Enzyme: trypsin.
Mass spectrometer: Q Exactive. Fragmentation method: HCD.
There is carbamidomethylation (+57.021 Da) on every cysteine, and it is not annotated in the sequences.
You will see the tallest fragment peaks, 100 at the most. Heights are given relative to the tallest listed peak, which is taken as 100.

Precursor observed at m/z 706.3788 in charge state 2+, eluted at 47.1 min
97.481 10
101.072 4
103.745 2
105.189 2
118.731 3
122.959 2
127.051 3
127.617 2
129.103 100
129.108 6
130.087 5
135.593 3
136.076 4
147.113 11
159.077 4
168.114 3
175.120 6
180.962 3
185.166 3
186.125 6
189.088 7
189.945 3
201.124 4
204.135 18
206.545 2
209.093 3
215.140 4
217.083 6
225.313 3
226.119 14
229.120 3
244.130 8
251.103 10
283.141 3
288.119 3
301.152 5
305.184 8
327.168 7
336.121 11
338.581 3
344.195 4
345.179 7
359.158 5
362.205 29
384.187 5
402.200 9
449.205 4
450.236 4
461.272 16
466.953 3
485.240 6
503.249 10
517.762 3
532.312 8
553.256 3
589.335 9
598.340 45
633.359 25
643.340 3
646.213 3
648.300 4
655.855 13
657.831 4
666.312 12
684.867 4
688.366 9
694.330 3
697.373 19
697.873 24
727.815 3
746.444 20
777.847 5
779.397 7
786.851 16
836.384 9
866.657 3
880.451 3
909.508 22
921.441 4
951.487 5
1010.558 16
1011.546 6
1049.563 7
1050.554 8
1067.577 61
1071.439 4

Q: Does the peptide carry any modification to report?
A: Nope.

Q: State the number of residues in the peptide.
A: Number of residues: 14.

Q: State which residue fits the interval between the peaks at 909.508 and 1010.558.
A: The difference is 101.050, which corresponds to threonine (T), residue mass 101.048.

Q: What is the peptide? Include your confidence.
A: TDKGTYLTAVGTGK
Conf.: 0.99
Runners-up: none

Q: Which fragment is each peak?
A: 147.11 [y1], 204.14 [y2], 305.18 [y3], 362.21 [y4], 461.27 [y5], 532.31 [y6], 633.36 [y7], 746.44 [y8], 909.51 [y9], 1010.56 [y10], 1067.58 [y11], 598.34 [y12²⁺], 655.86 [y13²⁺], 217.08 [b2], 345.18 [b3], 402.20 [b4], 503.25 [b5], 666.31 [b6], 779.40 [b7], 880.45 [b8], 951.49 [b9], 1050.55 [b10], 129.10 [y1-H2O], 130.09 [y1-NH3], 186.13 [y2-H2O], 344.20 [y4-H2O], 1049.56 [y11-H2O], 589.34 [y12-H2O²⁺], 327.17 [b3-H2O], 384.19 [b4-H2O], 485.24 [b5-H2O], 648.30 [b6-H2O], 189.09 [a2], 697.37 [prec-H2O²⁺], 159.08 [GT internal], 215.14 [LT internal], 244.13 [DK internal], 301.15 [DKG internal], 450.24 [KGTY internal], 136.08 [imm(Y)], 697.87 [prec-H2O²⁺ isotope]

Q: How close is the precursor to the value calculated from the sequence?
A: The calculated value is m/z 706.3750, and the resulting error is +5.4 ppm.

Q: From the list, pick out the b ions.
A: b2, b3, b4, b5, b6, b7, b8, b9 and b10.